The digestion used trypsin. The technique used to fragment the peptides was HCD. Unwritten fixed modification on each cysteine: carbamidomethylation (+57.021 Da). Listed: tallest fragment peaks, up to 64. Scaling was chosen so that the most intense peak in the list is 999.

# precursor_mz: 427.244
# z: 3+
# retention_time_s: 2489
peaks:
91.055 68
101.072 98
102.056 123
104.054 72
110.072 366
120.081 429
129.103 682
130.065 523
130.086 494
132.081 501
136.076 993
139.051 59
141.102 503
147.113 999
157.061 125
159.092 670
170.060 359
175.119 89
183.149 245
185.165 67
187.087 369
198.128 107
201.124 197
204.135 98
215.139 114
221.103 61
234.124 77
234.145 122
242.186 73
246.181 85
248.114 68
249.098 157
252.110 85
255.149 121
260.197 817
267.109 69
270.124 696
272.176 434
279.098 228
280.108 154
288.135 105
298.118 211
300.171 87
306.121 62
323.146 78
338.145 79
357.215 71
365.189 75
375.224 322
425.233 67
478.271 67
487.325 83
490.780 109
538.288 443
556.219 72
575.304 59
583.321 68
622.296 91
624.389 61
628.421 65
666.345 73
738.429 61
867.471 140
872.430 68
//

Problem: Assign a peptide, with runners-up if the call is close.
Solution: LWIENHLQVK
Confidence: confident
Competing matches: none

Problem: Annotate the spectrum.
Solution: immonium Q = 101.072 | immonium E = 102.056 | immonium H = 110.072 | y1-H2O = 129.103 | y1-NH3 = 130.086 | y1 = 147.113 | immonium W = 159.092 | y2 = 246.181 | a2 = 272.176 | b2 = 300.171 | y3-NH3 = 357.215 | y7-H2O 2+ = 425.233 | y4 = 487.325 | y8 2+ = 490.780 | y9-NH3 2+ = 575.304 | y5 = 624.389 | y6 = 738.429 | y7 = 867.471

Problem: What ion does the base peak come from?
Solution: The peak at m/z 147.113 is assigned to y1, which represents the last residue (K), charge 1+.

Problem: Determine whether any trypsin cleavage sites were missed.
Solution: No missed cleavages.

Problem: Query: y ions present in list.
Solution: y1, y2, y4, y5, y6, y7 and y8.

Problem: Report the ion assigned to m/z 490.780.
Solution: You are looking at y8 2+ at m/z 490.780, which corresponds to the last 8 residues (IENHLQVK), charge 2+.